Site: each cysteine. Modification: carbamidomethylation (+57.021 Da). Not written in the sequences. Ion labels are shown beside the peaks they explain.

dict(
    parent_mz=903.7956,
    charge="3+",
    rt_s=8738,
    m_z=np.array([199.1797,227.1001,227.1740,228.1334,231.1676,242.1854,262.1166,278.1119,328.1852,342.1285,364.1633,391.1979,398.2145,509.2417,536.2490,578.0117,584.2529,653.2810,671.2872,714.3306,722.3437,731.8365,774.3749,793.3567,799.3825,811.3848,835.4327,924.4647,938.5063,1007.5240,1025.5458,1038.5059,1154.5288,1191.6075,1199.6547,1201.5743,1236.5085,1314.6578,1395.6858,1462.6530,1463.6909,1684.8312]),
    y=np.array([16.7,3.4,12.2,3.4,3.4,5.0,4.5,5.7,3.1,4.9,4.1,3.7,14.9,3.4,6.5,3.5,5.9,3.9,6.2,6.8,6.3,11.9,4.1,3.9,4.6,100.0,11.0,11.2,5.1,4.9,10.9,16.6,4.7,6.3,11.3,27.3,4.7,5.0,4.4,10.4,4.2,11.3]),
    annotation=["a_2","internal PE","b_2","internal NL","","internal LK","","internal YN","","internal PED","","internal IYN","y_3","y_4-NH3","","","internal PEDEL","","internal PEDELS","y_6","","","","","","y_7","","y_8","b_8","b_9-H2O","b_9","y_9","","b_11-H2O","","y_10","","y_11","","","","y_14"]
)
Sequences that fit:
#1 LLKPEDELSPSWIYNLPGMQHNK (good, 90%)
Modifications: none; Chemical formula: C123H189N31O36S; Error: +0.6 ppm; Intensity explained: 72%; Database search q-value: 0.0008; Residues the ladder does not order: K3-L8, P10-W12, G18-Q20, H21-K23

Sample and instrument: Proteolysis was carried out with trypsin. For these measurements the instrument was Q Exactive Plus.